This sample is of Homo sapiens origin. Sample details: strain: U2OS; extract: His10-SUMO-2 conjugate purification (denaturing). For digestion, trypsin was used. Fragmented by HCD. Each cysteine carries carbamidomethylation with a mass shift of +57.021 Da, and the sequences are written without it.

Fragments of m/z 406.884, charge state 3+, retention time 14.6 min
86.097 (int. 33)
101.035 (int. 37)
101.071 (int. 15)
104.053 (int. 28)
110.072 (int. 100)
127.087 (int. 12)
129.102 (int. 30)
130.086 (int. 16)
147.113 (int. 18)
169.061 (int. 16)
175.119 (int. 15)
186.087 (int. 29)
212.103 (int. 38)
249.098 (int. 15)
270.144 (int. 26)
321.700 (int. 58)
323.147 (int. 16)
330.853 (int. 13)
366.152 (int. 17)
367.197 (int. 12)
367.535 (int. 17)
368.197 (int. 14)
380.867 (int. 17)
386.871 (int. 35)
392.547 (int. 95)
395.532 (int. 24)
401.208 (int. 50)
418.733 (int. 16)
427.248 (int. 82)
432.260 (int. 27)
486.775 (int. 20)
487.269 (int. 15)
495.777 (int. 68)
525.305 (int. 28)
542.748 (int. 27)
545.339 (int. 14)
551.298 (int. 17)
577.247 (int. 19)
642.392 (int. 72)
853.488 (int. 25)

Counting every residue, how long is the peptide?
Peptide length = 10 residues.

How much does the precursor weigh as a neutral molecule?
The neutral mass is 1217.630 Da, from (m/z − 1.00728) × 3.

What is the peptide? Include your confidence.
[+43.0058]-GQHPNPLREK 99%

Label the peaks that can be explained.
| m/z | ion |
|---|---|
| 86.097 | imm L/I |
| 101.035 | b1 |
| 101.071 | imm Q |
| 110.072 | imm H |
| 129.102 | y1-18 |
| 130.086 | y1-17 |
| 147.113 | y1 |
| 212.103 | PN internal |
| 321.700 | y5^2+ |
| 330.853 | y8^3+ |
| 366.152 | b3 |
| 401.208 | parent-17^3+ |
| 418.733 | y7-17^2+ |
| 427.248 | y7^2+ |
| 432.260 | y3 |
| 486.775 | y8-18^2+ |
| 487.269 | y8-17^2+ |
| 495.777 | y8^2+ |
| 545.339 | y4 |
| 551.298 | y9-17^2+ |
| 577.247 | b5 |
| 642.392 | y5 |
| 853.488 | y7 |